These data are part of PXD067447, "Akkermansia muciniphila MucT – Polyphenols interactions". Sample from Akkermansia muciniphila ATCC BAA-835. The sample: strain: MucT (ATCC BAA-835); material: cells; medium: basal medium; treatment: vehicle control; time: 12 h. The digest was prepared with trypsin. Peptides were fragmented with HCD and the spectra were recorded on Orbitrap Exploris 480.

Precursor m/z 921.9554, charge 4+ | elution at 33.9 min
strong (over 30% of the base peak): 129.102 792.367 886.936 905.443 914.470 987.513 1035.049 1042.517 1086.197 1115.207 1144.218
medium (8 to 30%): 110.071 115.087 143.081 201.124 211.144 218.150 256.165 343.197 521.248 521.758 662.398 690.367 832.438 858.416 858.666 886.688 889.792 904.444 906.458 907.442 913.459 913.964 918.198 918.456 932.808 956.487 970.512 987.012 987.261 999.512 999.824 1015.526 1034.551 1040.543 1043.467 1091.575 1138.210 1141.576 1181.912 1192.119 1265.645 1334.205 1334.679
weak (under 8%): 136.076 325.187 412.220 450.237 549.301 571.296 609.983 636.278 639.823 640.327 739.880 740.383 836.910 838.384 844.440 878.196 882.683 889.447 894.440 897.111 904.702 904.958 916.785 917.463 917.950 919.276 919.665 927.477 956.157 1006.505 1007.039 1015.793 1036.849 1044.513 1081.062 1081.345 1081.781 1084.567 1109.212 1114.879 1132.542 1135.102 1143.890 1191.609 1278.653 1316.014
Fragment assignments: 521.248 = y(5) | 636.278 = y(6) +D | 792.367 = y(8) +GV | 905.443 = y(9) +L | 1042.517 = y(10) +H | 521.758 = y(10) 2+ | 1141.576 = y(11) +V | 571.296 = y(11) 2+ | 1278.653 = y(12) +H | 639.823 = y(12) 2+ | 739.880 = y(14) 2+ +TV | 832.438 = y(16) 2+ +GK | 913.964 = y(17) 2+ +Y | 970.512 = y(18) 2+ +L | 1034.551 = y(20) 2+ +GA | 1191.609 = y(23) 2+ +NSL | 889.447 = y(25) 3+ +HF | 956.157 = y(27) 3+ +AE | 1114.879 = y(31) 3+ | 1143.890 = y(32) 3+ +S | 143.081 = b(2) +AA | 256.165 = b(3) +L | 343.197 = b(4) +S | 904.958 = y(17)-H2O 2+ | 325.187 = b(4)-H2O | 412.220 = b(5)-H2O | 115.087 = a(2) | 917.463 = prec-H2O 4+ | 450.237 = int. YGKT | 110.071 = imm. H | 136.076 = imm. Y | 640.327 = y(12) 2+ iso1 | 740.383 = y(14) 2+ iso1 | 914.470 = y(17) 2+ iso1 | 956.487 = y(27) 3+ iso1 | 1035.049 = y(20) 2+ iso1 | 1192.119 = y(23) 2+ iso1
Match: AALSSMEEAEHFNSLGALYGKTVHVHLGVDTGMGR, almost certain, 99%
Mods: none
Monoisotopic mass: 3683.7824 Da
Precursor error: +2.7 ppm
Taxon: Akkermansia muciniphila